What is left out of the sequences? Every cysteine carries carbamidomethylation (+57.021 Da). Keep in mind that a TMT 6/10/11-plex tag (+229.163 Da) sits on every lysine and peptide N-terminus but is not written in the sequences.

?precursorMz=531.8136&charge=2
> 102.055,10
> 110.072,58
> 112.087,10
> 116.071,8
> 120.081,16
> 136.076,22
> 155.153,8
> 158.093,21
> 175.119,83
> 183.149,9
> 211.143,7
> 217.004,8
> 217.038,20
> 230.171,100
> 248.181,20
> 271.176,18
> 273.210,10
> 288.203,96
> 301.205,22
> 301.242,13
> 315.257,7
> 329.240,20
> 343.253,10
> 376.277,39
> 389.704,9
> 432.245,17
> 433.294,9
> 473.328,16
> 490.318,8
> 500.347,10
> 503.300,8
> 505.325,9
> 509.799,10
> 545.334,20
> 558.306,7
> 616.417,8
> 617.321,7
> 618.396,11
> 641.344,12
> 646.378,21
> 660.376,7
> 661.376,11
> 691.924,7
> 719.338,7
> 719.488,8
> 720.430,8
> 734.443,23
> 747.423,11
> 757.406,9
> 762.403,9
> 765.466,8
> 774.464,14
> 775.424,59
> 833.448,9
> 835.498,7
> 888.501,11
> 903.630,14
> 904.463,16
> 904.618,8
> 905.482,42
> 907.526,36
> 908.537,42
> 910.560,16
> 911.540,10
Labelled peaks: 102.055 imm. E, 112.087 imm. R-NH3, 158.093 y1-NH3, 175.119 y1, 230.171 cleaved tag, 271.176 y2-NH3, 273.210 a1, 288.203 y2, 301.205 b1, 432.245 b2, 545.334 b3, 646.378 b4, 747.423 a5, 757.406 b5-H2O, 775.424 b5, 888.501 b6
Possible identities:
1. AMLTELR	high, 95%
PTMs: only the fixed ones
Chemical formula: C43[13C]4H84N11[15N]O13S
Mass error: +1.9 ppm
Explained intensity: 43%
Backbone bonds with an ion: 6 of 6
Neutral mass: 1061.613 Da
Residues whose order the peaks leave open: none

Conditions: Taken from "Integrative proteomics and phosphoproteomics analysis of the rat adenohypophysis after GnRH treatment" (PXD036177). Organism: Rattus norvegicus. Conditions of this sample: material: adenohypophysis; multiplexed conditions: negative control and GnRH (gonadorelin) treated. enzyme=trypsin. Peptides were fragmented with HCD and the spectra were recorded on Q Exactive HF.